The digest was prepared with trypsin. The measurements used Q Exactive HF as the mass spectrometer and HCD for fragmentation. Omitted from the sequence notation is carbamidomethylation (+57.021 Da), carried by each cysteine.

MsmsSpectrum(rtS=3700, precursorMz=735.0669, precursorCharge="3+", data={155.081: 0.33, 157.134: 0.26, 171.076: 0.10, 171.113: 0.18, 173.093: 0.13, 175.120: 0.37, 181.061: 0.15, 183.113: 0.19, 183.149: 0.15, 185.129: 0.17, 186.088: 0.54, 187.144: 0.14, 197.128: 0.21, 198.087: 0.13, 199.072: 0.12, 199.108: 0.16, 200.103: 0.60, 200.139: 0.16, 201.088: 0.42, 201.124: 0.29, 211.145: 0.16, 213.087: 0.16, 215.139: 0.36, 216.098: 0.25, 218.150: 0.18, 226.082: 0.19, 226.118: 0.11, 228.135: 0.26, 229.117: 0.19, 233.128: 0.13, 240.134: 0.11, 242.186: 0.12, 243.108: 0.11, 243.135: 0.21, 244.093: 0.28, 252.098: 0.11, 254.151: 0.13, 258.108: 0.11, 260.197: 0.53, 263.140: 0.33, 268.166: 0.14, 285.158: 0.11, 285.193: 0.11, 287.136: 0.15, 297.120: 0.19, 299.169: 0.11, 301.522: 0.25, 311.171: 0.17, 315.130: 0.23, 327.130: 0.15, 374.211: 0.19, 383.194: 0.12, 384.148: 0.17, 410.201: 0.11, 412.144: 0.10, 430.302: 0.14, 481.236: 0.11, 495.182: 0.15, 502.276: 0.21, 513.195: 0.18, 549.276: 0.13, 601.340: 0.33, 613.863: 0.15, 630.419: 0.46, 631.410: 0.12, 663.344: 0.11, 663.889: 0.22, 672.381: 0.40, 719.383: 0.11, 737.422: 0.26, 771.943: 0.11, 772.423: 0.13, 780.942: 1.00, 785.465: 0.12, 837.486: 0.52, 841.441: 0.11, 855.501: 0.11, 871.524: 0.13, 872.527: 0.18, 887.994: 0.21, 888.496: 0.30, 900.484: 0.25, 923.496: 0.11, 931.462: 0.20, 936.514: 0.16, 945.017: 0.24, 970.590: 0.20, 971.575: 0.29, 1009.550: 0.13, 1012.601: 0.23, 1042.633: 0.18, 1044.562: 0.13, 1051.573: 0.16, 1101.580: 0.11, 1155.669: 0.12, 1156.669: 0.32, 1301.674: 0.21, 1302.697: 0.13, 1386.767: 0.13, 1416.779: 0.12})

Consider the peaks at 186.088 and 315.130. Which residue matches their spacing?
The match is glutamate (E): gap 129.042, residue mass 129.043.

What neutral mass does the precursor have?
A neutral mass of 2202.179 Da follows from (m/z − 1.00728) × 3.

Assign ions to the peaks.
{"260.197": "y(2)", "187.144": "y(3)(2+)", "630.419": "y(6)", "1012.601": "y(10)", "663.889": "y(13)(2+)", "737.422": "y(14)(2+)", "780.942": "y(15)(2+)", "837.486": "y(16)(2+)", "945.017": "y(18)(2+)", "1009.550": "y(19)(2+)", "186.088": "b(3)", "315.130": "b(4)", "242.186": "y(2)-18", "771.943": "y(15)-18(2+)", "772.423": "y(15)-17(2+)", "936.514": "y(18)-17(2+)", "297.120": "b(4)-18", "412.144": "b(5)-17", "513.195": "b(6)-17", "287.136": "a(4)", "258.108": "internal GAE", "268.166": "internal PGL", "383.194": "internal PGLD"}

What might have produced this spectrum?
1) GGAENTLSFTGRPGLDLGSLLK (prob. 99%)